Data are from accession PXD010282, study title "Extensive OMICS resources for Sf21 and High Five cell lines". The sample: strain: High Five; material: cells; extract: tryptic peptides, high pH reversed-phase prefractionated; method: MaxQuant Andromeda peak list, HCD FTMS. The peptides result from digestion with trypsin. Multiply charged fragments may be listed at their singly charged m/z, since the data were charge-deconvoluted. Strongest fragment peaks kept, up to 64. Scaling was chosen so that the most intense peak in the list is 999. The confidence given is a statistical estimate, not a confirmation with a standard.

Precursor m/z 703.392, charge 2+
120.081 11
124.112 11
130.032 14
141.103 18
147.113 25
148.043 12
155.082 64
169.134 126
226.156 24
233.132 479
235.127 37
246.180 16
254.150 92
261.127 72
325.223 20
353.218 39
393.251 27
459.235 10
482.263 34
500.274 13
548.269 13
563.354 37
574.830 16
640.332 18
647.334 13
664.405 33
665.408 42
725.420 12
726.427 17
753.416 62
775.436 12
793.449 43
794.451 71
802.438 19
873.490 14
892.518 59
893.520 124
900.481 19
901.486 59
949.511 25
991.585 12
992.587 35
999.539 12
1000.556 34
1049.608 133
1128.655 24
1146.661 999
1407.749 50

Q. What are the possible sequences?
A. M[Oxidation]IPGVVETGLFVK
Assignment confidence: 99%

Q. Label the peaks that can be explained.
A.
  120.081 imm F
  147.113 y1
  233.132 a2
  246.180 y2
  254.150 internal PGV
  261.127 b2
  353.218 internal PGVV
  393.251 y3
  482.263 internal PGVVE
  563.354 y5
  664.405 y6
  775.436 y7-H2O
  793.449 y7
  892.518 y8
  991.585 y9

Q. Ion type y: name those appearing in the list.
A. y1, y2, y3, y5, y6, y7, y8 and y9.

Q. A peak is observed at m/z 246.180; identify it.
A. The ion y2 gives the peak at m/z 246.180; it corresponds to the last 2 residues (VK), charge 1+.

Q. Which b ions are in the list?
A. b2.